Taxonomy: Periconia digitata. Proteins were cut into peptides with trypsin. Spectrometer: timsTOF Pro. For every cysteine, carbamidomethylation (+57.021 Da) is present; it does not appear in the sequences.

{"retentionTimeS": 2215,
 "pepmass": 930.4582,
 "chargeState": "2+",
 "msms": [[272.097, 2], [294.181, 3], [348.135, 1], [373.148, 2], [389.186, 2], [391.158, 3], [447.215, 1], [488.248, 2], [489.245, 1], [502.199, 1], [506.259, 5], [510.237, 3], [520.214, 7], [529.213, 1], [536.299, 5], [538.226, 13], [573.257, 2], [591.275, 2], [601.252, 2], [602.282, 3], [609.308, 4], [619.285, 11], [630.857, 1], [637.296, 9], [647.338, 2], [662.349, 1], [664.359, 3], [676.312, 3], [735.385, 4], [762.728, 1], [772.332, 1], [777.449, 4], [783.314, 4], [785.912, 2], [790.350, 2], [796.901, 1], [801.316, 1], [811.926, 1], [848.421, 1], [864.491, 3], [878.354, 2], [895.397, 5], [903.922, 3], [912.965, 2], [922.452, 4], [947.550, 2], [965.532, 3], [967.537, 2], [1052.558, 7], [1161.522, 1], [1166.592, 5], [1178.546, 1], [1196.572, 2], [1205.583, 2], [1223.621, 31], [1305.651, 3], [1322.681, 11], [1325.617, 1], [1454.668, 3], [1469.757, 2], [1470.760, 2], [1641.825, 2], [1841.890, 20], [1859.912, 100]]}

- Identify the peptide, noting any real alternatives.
  MSATFVGNSTSIQELFK - high, 99%

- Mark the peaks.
  294.181 (y2), 373.148 (b4-H2O), 391.158 (b4), 510.237 (a5), 520.214 (b5-H2O), 536.299 (y4), 538.226 (b5), 609.308 (a6), 619.285 (b6-H2O), 637.296 (b6), 647.338 (y5-NH3), 664.359 (y5), 676.312 (b7-H2O), 735.385 (y13(2+)), 777.449 (y6), 785.912 (y14(2+)), 790.350 (b8-H2O), 864.491 (y7), 878.354 (b9-NH3), 895.397 (b9), 965.532 (y8), 1052.558 (y9), 1166.592 (y10), 1178.546 (b12-H2O), 1196.572 (b12), 1223.621 (y11), 1305.651 (y12-NH3), 1322.681 (y12), 1469.757 (y13), 1470.760 (y13+i), 1641.825 (y15), 1859.912 (precursor)

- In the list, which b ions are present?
  b4, b5, b6, b9 and b12.

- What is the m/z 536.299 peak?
  The identity of the m/z 536.299 peak is y4: the last 4 residues (ELFK), charge 1+.